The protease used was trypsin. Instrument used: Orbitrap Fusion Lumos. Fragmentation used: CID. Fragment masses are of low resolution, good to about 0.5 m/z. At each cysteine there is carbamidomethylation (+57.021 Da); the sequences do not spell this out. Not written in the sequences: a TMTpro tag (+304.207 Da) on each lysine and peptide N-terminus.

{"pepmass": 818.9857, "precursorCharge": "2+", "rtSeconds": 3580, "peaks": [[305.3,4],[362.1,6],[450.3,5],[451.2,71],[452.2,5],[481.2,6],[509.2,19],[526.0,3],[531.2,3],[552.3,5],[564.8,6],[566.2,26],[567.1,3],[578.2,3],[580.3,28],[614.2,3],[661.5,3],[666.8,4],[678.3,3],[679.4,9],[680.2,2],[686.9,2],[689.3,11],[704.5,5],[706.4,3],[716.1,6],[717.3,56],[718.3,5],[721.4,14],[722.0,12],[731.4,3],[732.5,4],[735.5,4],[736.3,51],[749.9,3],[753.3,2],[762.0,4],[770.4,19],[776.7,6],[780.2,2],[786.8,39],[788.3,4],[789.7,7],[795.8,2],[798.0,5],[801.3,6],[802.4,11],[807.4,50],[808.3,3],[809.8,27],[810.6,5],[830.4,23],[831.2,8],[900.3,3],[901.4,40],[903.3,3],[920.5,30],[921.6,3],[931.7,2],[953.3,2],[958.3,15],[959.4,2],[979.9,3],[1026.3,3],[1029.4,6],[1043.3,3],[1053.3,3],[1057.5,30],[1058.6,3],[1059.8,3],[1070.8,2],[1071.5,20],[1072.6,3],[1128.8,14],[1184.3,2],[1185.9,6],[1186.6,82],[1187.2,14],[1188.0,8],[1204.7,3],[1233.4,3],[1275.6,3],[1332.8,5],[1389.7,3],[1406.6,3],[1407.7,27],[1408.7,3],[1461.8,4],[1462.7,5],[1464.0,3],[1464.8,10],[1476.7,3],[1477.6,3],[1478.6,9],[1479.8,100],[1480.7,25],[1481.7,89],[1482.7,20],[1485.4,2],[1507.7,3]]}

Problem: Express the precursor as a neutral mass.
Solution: That works out to 1635.957 Da: (m/z − 1.00728) × 2.

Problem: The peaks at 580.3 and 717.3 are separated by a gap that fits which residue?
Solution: Spacing 137.0 -> histidine (H), residue mass 137.1.

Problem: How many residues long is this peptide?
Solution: It has 10 residues.

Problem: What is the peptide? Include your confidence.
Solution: GFAHLAGLDK - 99%

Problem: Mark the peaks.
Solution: 451.2: y1 | 566.2: y2 | 679.4: y3 | 736.3: y4 | 807.4: y5 | 920.5: y6 | 1057.5: y7 | 1128.8: y8 | 1275.6: y9 | 362.1: b1 | 509.2: b2 | 580.3: b3 | 717.3: b4 | 830.4: b5 | 901.4: b6 | 958.3: b7 | 1071.5: b8 | 1186.6: b9 | 481.2: a2 | 552.3: a3 | 689.3: a4 | 802.4: a5 | 809.8: prec-H2O 2+ | 452.2: y1 isotope | 567.1: y2 isotope | 680.2: y3 isotope | 808.3: y5 isotope | 831.2: b5 isotope | 921.6: y6 isotope | 959.4: b7 isotope | 1058.6: y7 isotope | 1072.6: b8 isotope

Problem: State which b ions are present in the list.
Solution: b1, b2, b3, b4, b5, b6, b7, b8 and b9.

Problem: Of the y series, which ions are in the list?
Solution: y1, y2, y3, y4, y5, y6, y7, y8 and y9.

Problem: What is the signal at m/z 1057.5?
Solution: The peak at m/z 1057.5 belongs to y7, i.e. the last 7 residues (HLAGLDK), charge 1+.

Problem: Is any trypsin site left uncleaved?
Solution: It has none.